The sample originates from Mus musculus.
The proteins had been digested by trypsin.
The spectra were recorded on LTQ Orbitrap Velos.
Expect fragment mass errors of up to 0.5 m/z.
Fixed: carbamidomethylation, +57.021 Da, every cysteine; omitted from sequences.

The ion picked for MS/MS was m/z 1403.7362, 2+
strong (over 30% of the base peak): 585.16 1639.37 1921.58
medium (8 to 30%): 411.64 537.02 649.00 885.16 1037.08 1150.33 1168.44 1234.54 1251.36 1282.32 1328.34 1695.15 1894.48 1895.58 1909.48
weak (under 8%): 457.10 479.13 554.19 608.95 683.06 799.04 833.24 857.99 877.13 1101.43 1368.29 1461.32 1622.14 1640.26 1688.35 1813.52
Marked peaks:
- y5, 585.16
- y18, 1921.58
- b14, 1639.37
- y12, 1282.32
- b17, 1894.48
- b5, 649.00
- b7, 885.16
- b11, 1328.34
- y11-NH3, 1150.33
- b17 iso1, 1895.58
- b14 iso1, 1640.26
- y7, 799.04
- y6-NH3, 683.06
Rank 1: RDYVDHVSQVEPVDGVVLVDPELVK (probable)
PTMs: none; Molecular formula: C125H200N32O41; Error: +1.1 ppm; Bond coverage: 8 of 24; Protein: S-arrestin (Sag, P20443); Position in protein: 30-54; Organism: Mus musculus; Precursor neutral mass: 2805.458 Da